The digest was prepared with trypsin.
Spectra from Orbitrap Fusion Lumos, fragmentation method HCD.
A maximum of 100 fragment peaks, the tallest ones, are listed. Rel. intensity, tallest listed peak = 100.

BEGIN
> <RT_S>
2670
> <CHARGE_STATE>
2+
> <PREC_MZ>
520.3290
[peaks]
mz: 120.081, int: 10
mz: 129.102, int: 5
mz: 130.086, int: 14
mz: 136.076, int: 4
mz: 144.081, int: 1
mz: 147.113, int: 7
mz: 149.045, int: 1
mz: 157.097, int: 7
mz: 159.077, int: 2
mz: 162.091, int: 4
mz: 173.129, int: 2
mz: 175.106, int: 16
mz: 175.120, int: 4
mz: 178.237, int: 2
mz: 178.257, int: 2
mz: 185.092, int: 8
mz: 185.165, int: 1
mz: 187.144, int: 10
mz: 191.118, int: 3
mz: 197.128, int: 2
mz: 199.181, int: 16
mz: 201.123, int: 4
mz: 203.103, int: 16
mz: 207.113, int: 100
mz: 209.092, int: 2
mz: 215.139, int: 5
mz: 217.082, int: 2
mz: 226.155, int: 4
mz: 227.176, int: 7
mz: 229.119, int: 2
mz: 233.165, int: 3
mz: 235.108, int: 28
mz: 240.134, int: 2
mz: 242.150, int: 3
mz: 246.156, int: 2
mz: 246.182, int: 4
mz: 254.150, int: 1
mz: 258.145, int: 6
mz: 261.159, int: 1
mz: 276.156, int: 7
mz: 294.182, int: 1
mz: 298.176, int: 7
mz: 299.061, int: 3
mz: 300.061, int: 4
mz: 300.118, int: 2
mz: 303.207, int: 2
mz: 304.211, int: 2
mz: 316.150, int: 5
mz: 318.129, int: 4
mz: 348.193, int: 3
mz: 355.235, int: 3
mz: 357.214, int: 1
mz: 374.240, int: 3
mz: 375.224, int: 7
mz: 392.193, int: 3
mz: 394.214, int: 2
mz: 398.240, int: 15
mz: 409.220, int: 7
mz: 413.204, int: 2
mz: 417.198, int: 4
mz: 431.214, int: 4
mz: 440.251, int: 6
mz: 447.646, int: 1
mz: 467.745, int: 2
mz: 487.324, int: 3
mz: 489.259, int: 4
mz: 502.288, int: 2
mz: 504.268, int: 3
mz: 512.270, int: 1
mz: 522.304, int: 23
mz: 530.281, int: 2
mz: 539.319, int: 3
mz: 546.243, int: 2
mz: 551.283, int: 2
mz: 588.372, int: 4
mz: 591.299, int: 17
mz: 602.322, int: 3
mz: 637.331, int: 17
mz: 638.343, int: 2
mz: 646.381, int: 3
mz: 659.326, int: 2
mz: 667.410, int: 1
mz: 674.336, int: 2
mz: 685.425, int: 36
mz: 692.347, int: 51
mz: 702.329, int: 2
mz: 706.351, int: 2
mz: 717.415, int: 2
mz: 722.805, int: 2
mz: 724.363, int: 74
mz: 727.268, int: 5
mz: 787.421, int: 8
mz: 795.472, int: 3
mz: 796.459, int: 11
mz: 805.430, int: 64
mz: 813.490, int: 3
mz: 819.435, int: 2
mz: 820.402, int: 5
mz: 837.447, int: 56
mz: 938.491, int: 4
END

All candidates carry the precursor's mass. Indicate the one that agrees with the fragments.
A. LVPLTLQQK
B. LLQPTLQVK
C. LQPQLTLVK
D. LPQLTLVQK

B, sequence LLQPTLQVK. b and y ions matched: 1 for A, 9 for B, 3 for C and 4 for D.

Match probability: 99%
Explained peaks: 147.11 = y1 +K, 246.18 = y2 +V, 374.24 = y3 +Q, 487.32 = y4 +L, 588.37 = y5 +T, 685.43 = y6 +P, 813.49 = y7 +Q, 227.18 = b2 +LL, 355.24 = b3 +Q, 129.10 = y1-H2O, 130.09 = y1-NH3, 357.21 = y3-NH3, 667.41 = y6-H2O, 795.47 = y7-H2O, 796.46 = y7-NH3, 398.24 = y7-H2O++, 199.18 = a2
Further peaks fit a co-eluting peptide: TTISDIYAR [z=2] - 175.12 = y1, 203.10 = b2, 246.16 = y2, 409.22 = y3, 522.30 = y4, 637.33 = y5, 724.36 = y6, 837.45 = y7, 938.49 = y8